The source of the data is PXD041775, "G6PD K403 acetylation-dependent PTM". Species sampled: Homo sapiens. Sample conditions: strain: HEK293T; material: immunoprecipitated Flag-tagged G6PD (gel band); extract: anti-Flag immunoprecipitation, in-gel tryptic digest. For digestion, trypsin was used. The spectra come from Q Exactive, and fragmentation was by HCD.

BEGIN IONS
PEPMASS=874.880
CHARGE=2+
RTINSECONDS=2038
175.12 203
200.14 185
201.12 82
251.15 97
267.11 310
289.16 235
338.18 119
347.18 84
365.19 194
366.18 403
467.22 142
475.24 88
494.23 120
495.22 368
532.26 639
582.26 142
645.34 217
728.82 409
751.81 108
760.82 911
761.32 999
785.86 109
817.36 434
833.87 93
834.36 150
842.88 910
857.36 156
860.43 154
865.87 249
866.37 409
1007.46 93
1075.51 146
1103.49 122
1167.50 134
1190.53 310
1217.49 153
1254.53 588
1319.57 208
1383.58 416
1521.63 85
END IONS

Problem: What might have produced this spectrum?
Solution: N(deam)IHESC(cam)M(ox)SQIGWNR (confidence 90%)

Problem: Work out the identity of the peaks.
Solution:
* 175.12 = y1
* 201.12 = a2
* 251.15 = IH internal
* 267.11 = HE internal
* 289.16 = y2
* 338.18 = a3
* 366.18 = b3
* 467.22 = a4
* 475.24 = y3
* 495.22 = b4
* 532.26 = y4
* 582.26 = b5
* 645.34 = y5
* 728.82 = y12-64(2+)
* 751.81 = y12-18(2+)
* 760.82 = y12(2+)
* 761.32 = y12(2+)+i
* 817.36 = y13(2+)
* 842.88 = precursor-64(2+)
* 860.43 = y7
* 865.87 = precursor-18(2+)
* 866.37 = precursor-17(2+)
* 1007.46 = y8
* 1103.49 = y9-64
* 1167.50 = y9
* 1190.53 = y10-64
* 1217.49 = b10
* 1254.53 = y10
* 1319.57 = y11-64
* 1383.58 = y11

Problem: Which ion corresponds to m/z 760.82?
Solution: m/z 760.82 corresponds to y12(2+), i.e. the last 12 residues (HESCMSQIGWNR), charge 2+.

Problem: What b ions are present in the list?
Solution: b3, b4, b5 and b10.

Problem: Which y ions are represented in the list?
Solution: y1, y2, y3, y4, y5, y7, y8, y9, y10, y11, y12 and y13.